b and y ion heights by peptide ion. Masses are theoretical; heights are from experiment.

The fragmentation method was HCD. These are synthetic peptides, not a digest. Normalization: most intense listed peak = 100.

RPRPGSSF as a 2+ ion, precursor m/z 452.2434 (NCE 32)
```text
166.0863 55 <y1>
253.1183 29 <y2>
254.1611 14 <b2>
326.1879 14 <b6(2+)>
369.7039 22 <b7(2+)>
494.2245 21 <y5>
747.3784 100 <y7>
```

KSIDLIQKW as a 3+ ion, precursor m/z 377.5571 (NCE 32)
```text
205.0972 20 <y1>
329.2183 26 <b3>
333.1921 38 <y2>
444.2453 100 <b4>
461.2507 22 <y3>
557.3293 51 <b5>
574.3348 7 <y4>
```

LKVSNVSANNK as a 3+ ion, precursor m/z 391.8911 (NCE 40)
```text
131.0815 33 <y2(2+)>
147.1128 29 <y1>
242.1863 30 <b2>
261.1557 73 <y2>
341.2547 19 <b3>
375.1987 49 <y3>
428.2867 12 <b4>
446.2358 65 <y4>
533.2678 100 <y5>
542.3297 24 <b5>
632.3362 4 <y6>
641.3981 5 <b6>
```

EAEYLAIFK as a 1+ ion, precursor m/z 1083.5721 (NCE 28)
```text
147.1128 3 <y1>
201.0870 3 <b2>
294.1812 13 <y2>
330.1296 13 <b3>
407.2653 26 <y3>
478.3024 33 <y4>
493.1929 16 <b4>
591.3865 14 <y5>
606.2770 29 <b5>
677.3141 100 <b6>
754.4498 14 <y6>
790.3981 29 <b7>
883.4924 4 <y7>
937.4666 8 <b8>
954.5295 3 <y8>
```

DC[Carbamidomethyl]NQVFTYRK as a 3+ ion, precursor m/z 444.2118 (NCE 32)
```text
147.1128 73 <y1>
233.6423 4 <y3(2+)>
276.0649 36 <b2>
284.1661 21 <y4(2+)>
303.2139 9 <y2>
357.7003 39 <y5(2+)>
390.1078 10 <b3>
407.2345 8 <y6(2+)>
466.2773 31 <y3>
471.2638 5 <y7(2+)>
518.1664 28 <b4>
528.2853 12 <y8(2+)>
567.3250 86 <y4>
608.3006 6 <y9(2+)>
617.2348 4 <b5>
714.3933 100 <y5>
813.4617 31 <y6>
941.5203 2 <y7>
```

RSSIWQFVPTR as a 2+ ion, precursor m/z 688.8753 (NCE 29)
```text
175.1190 84 <y1>
373.2194 46 <y3>
444.2565 7 <b4>
453.2350 8 <b7(2+)>
472.2878 7 <y4>
619.3562 7 <y5>
747.4148 8 <y6>
758.3944 10 <b6>
905.4628 32 <b7>
933.4941 17 <y7>
1004.5312 100 <b8>
1133.6102 19 <y9>
1202.6317 38 <b10>
1220.6422 51 <y10>
```

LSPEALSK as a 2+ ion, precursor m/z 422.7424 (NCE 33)
```text
147.1128 11 <y1>
201.1234 29 <b2>
234.1448 9 <y2>
322.6843 100 <y6(2+)>
347.2289 8 <y3>
366.2003 5 <y7(2+)>
418.2660 20 <y4>
498.2558 7 <b5>
547.3086 18 <y5>
644.3614 62 <y6>
731.3934 14 <y7>
```

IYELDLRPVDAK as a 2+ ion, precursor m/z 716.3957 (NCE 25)
```text
147.1128 14 <y1>
218.1499 100 <y2>
277.1547 30 <b2>
333.1768 7 <y3>
399.7452 3 <y7(2+)>
406.1973 22 <b3>
432.2453 1 <y4>
457.2587 1 <y8(2+)>
513.8007 8 <y9(2+)>
519.2813 3 <b4>
529.2980 15 <y5>
578.3220 20 <y10(2+)>
607.8244 1 <b10(2+)>
634.3083 15 <b5>
643.3430 2 <b11(2+)>
659.8537 34 <y11(2+)>
685.3992 8 <y6>
747.3923 1 <b6>
798.4832 28 <y7>
903.4935 11 <b7>
913.5101 15 <y8>
1026.5942 12 <y9>
1099.6146 4 <b9>
1155.6368 21 <y10>
1214.6416 57 <b10>
1285.6787 8 <b11>
1318.7002 4 <y11>
```

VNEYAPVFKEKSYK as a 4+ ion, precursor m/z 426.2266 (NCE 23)
```text
147.1128 3 <y1>
199.1077 1 <y3(2+)>
214.1186 12 <b2>
310.1761 1 <y2>
310.5079 1 <y7(3+)>
327.6765 1 <y5(2+)>
343.1612 14 <b3>
375.8816 59 <y9(3+)>
391.7240 2 <y6(2+)>
397.2082 2 <y3>
399.5606 8 <y10(3+)>
453.9151 4 <y11(3+)>
465.2582 24 <y7(2+)>
496.9293 2 <y12(3+)>
506.2245 17 <b4>
514.7924 18 <y8(2+)>
525.3031 1 <y4>
534.9436 11 <y13(3+)>
563.3188 100 <y9(2+)>
577.2617 6 <b5>
598.8373 18 <y10(2+)>
654.3457 2 <y5>
674.3144 1 <b6>
680.3690 18 <y11(2+)>
744.8903 2 <y12(2+)>
782.4407 2 <y6>
929.5091 3 <y7>
1028.5775 1 <y8>
1125.6302 1 <y9>
```

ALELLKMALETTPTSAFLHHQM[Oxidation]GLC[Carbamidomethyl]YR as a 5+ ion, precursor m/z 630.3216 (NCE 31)
```text
175.1190 5 <y1>
185.1284 65 <b2>
314.1711 22 <b3>
338.1823 3 <y2>
400.2409 2 <b7(2+)>
444.2096 1 <y10(3+)>
472.2099 2 <y7(2+)>
498.2129 6 <y3>
516.9114 2 <y12(3+)>
540.3392 8 <b5>
540.7393 11 <y8(2+)>
545.9221 4 <y13(3+)>
579.6047 4 <y14(3+)>
609.2687 20 <y9(2+)>
611.2970 3 <y4>
611.9556 100 <y15(3+)>
645.6382 11 <y16(3+)>
665.8108 7 <y10(2+)>
668.3185 5 <y5>
679.3207 2 <y17(3+)>
739.3450 15 <y11(2+)>
774.8636 11 <y12(2+)>
799.4746 14 <b7>
818.3796 36 <y13(2+)>
868.9034 23 <y14(2+)>
870.5117 9 <b8>
917.4298 73 <y15(2+)>
943.4124 5 <y7>
967.9536 5 <y16(2+)>
983.5958 5 <b9>
1018.4775 5 <y17(2+)>
1080.4713 6 <y8>
1217.5303 3 <y9>
```